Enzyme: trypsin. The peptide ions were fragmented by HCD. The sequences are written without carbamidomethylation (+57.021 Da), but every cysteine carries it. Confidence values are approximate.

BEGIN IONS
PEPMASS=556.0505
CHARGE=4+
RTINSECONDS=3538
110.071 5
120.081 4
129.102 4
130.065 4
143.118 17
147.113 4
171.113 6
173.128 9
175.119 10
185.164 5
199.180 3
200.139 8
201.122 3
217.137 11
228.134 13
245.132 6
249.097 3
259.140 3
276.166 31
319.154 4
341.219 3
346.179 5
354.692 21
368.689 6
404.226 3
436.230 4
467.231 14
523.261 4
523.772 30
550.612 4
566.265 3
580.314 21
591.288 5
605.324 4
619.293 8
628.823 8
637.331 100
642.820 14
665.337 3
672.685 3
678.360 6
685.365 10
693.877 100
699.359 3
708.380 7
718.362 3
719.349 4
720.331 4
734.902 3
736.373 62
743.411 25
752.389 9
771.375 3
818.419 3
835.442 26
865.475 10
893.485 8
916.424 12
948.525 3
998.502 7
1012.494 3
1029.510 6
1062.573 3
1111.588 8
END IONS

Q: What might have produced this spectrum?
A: AVQHSNVVINLIGREWETR
Confidence: 99%

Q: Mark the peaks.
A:
110.071	H immonium
143.118	a2
171.113	b2
175.119	y1
200.139	internal VQ-CO
228.134	internal VQ
259.140	y2-NH3
276.166	y2
319.154	b6^2+
341.219	internal INL
368.689	b7^2+
436.230	b4
467.231	y7^2+
523.261	b5
523.772	y8^2+
580.314	y9^2+
591.288	y4
619.293	b6-H2O
628.823	y10-NH3^2+
637.331	y10^2+
685.365	y11-NH3^2+
693.877	y11^2+
708.380	a7
718.362	b7-H2O
719.349	b7-NH3
720.331	y5
734.902	y12-NH3^2+
736.373	b7
743.411	y12^2+
818.419	b8-NH3
835.442	b8
893.485	y15^2+
916.424	y7-NH3
948.525	b9
1029.510	y8-NH3
1062.573	b10